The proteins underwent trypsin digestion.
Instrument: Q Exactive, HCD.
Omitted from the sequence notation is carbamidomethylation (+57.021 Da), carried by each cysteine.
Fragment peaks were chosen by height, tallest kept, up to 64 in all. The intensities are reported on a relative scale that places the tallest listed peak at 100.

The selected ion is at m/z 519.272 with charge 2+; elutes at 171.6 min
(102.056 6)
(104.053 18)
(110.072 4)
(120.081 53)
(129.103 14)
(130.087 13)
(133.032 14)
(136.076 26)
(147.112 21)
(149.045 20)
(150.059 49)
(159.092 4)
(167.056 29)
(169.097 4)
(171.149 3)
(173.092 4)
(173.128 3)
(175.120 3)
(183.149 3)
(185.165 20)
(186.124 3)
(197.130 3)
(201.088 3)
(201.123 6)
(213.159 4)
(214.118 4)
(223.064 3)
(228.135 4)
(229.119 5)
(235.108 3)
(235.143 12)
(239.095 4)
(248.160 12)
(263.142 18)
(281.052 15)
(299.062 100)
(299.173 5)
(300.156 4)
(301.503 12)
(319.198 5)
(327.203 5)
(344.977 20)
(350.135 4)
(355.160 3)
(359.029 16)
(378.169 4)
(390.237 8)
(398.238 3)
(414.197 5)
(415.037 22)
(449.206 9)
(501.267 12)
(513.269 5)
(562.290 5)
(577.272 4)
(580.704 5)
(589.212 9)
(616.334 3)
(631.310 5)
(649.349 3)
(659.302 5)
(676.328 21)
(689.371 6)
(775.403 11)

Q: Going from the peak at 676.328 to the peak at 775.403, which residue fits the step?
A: The two peaks differ by 99.075; this matches valine (V), residue mass 99.068.

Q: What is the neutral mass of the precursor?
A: M = (m/z − 1.00728) × 2 = 1036.529 Da.

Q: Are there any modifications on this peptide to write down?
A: Nope.

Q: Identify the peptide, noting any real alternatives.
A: VYDALNVLM
Confidence: 99%
Also possible: none in contention

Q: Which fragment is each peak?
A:
* 150.059 = y1
* 136.076 = immonium Y
* 676.328 = b6
* 263.142 = b2
* 104.053 = immonium M
* 235.143 = a2
* 775.403 = b7
* 449.206 = b4
* 327.203 = internal LNV
* 562.290 = b5
* 299.173 = internal ALN
* 659.302 = b6-NH3
* 414.197 = internal DALN
* 300.156 = internal DAL
* 350.135 = internal YDA
* 378.169 = b3

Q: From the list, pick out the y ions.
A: y1.

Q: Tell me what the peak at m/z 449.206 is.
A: The ion at m/z 449.206 is b4, corresponding to the first 4 residues (VYDA), charge 1+.

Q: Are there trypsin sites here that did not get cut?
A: It has none.